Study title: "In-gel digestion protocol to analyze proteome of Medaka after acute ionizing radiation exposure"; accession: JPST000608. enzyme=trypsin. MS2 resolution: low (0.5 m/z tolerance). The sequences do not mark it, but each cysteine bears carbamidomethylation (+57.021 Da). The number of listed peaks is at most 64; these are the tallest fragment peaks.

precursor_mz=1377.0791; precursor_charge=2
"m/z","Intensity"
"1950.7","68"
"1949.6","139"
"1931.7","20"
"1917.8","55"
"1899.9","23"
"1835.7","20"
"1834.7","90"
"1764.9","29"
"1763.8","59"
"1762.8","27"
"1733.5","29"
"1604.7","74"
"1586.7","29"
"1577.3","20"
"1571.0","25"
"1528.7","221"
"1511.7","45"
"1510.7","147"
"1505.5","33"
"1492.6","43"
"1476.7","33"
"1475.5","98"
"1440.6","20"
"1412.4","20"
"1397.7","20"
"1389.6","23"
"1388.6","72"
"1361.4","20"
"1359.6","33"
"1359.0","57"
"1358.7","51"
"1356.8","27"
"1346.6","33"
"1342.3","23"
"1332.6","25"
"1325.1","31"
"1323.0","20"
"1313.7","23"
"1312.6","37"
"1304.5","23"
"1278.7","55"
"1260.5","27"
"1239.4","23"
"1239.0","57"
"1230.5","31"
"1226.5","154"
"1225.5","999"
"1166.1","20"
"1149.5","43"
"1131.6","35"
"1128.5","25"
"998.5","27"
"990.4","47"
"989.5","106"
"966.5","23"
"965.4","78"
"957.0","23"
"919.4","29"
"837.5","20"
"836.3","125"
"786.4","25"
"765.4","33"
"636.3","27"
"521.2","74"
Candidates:
1. YIQATGGIDTEESYPYEAEDGECR	0.99
Mods: only the fixed ones
Elemental formula: C116H169N29O47S
Matched intensity: 73%
Cleavages seen: 13 of 23
Observed mass: 2752.144 Da
Order not shown by the fragments: Y1-I2, Q3-I8, T10-E11, G21-R24
Peak identities:
mz,ion
521.2,y4
636.3,y5
765.4,y6
836.3,y7
965.4,y8
1128.5,y9
1225.5,y10
1388.6,y11
1475.5,y12
1604.7,y13
1834.7,y15
1949.6,y16
1239.0,y22²⁺
919.4,b9
1149.5,b11
1278.7,b12
1528.7,b14
1917.8,b17
1931.7,y16-H2O
786.4,b8-H2O
1131.6,b11-H2O
1260.5,b12-H2O
1510.7,b14-H2O
1899.9,b17-H2O
837.5,y7 M+1
966.5,y8 M+1
1226.5,y10 M+1
1389.6,y11 M+1
1476.7,y12 M+1
1835.7,y15 M+1
1950.7,y16 M+1